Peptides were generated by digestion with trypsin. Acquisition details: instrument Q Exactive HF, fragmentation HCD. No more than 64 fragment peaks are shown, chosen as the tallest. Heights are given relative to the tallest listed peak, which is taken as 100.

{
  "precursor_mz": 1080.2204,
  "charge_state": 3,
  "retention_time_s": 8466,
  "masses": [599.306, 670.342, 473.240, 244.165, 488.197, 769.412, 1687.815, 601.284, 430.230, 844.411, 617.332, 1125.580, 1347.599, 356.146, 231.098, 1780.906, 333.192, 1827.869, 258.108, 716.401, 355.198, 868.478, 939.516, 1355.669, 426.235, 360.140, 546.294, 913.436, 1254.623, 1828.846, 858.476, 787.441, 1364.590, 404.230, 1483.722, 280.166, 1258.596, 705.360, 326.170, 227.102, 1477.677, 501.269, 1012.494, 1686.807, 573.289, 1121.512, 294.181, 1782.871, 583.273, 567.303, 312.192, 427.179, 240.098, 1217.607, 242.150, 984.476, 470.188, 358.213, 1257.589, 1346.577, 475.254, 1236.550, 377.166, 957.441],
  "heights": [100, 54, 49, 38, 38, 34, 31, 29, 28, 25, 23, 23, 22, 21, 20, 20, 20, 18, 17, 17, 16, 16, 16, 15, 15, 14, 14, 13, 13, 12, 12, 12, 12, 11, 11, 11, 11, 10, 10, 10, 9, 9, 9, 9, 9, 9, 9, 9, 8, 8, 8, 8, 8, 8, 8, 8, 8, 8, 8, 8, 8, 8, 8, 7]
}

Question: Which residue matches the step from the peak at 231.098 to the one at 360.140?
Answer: The observed gap, 129.042, agrees with the residue mass of glutamate (E), 129.043.

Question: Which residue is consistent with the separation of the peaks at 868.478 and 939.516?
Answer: Spacing 71.038 -> alanine (A), residue mass 71.037.

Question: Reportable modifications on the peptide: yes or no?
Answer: None.

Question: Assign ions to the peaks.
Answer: y2+ at 244.165, y5+ at 599.306, y6+ at 670.342, y7+ at 769.412, y8+ at 868.478, y9+ at 939.516, y11+ at 1125.580, y12+ at 1254.623, y13+ at 1355.669, y14+ at 1483.722, y17+ at 1780.906, b2+ at 231.098, b3+ at 360.140, b4+ at 488.197, b5+ at 601.284, b11+ at 1217.607, y3-H2O+ at 355.198, b4-H2O+ at 470.188, b5-H2O+ at 583.273, a5+ at 573.289, PE internal at 227.102, EQ-H2O internal at 240.098, QI internal at 242.150, EQ internal at 258.108, PLT-H2O internal at 294.181, PLT internal at 312.192, PEE internal at 356.146, PTVQ internal at 426.235, TVQT internal at 430.230, PLTY internal at 475.254, PLTYA internal at 546.294, PLTYAA internal at 617.332

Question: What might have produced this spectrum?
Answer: TEEQIPLTYAAVAAPTVQTEGEAVVAPEEPK
Assignment confidence: 0.99
Not ruled out: none found

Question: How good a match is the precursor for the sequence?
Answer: m/z calculated: 1080.2170. Resulting error: +3.1 ppm.